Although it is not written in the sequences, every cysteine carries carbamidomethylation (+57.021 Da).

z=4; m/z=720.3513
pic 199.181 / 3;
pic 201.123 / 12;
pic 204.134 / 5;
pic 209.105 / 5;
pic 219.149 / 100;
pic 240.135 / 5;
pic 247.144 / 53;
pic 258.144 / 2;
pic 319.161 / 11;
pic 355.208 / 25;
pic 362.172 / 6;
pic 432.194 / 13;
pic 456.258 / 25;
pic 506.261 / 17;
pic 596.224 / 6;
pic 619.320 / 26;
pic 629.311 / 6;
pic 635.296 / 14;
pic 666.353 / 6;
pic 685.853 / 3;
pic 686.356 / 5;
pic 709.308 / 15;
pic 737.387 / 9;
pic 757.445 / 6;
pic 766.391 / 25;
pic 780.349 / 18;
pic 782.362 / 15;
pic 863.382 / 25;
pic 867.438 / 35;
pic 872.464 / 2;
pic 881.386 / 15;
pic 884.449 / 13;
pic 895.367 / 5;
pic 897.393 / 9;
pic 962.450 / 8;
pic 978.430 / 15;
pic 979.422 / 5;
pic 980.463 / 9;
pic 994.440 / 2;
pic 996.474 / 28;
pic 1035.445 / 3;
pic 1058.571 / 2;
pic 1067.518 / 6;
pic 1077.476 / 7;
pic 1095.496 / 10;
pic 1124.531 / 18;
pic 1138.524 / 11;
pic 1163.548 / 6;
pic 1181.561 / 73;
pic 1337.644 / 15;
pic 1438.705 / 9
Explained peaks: a2 at 219.15, y11 at 1181.56, b2 at 247.14, y7 at 867.44, y8 at 996.47, y5 at 619.32, y3 at 355.21, y6 at 766.39, y4 at 456.26, y10 at 1124.53, y13 at 1337.64, y2-17 at 201.12, y14 at 1438.71, y9 at 1067.52, internal-PGGSHC at 596.22, y11-18 at 1163.55, internal-FVD at 362.17, internal-HA at 209.11, internal-VTG-18 at 240.14, internal-VTG at 258.14
Call: VFVDPGGSHCIATVTGVGGAETFYTHAK
Chance of being right: 90%
Chemical formula: C128H192N34O40S
Bonds covered: 12 of 27
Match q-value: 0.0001
Residues whose order the peaks leave open: V1-F2, V3-V14, G16-V17, H26-K28

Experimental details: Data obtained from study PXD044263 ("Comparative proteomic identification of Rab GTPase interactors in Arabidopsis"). The origin of the sample is Arabidopsis thaliana. Peptides were generated by digestion with trypsin. Acquisition instrument: Q Exactive.